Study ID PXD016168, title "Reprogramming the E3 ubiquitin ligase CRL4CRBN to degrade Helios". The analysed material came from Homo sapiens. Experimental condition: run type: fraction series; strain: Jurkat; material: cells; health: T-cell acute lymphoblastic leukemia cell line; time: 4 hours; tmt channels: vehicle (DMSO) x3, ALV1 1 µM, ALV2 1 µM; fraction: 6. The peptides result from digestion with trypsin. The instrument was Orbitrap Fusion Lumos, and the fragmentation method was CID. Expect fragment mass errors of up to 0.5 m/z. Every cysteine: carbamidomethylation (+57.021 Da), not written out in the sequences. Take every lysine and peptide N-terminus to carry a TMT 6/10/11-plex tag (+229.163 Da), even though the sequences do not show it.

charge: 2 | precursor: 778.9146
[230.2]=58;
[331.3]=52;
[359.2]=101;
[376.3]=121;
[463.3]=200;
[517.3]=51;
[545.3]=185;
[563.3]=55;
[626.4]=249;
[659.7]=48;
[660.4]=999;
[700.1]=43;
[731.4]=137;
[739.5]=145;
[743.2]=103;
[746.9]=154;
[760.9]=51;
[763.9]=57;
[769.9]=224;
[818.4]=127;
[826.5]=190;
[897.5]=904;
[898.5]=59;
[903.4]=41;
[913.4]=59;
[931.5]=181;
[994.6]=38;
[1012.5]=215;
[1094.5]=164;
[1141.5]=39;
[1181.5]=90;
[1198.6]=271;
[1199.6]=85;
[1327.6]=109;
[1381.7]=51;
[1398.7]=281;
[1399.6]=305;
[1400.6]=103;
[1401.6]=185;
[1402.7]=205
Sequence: EGEDASLYSK
Probability correct: 0.99
Formula: C62[13C]8H111N13[15N]2O24; Matched intensity: 73%; Bond coverage: 9 of 9; From protein: Tubulin polyglutamylase TTLL5 (TTLL5, Q6EMB2); Protein's organism: Homo sapiens; Neutral mass: 1555.815 Da
Peak annotations:
y(1): 376.3
y(2): 463.3
y(3): 626.4
y(4): 739.5
y(5): 826.5
y(6): 897.5
y(7): 1012.5
y(8): 1141.5
y(9): 1198.6
b(1): 359.2
b(3): 545.3
b(4): 660.4
b(5): 731.4
b(6): 818.4
b(7): 931.5
b(8): 1094.5
b(9): 1181.5
y(7)-H2O: 994.6
b(7)-H2O: 913.4
a(1): 331.3
a(3): 517.3
a(7): 903.4
precursor-H2O²⁺: 769.9
y(6)+i: 898.5
y(9)+i: 1199.6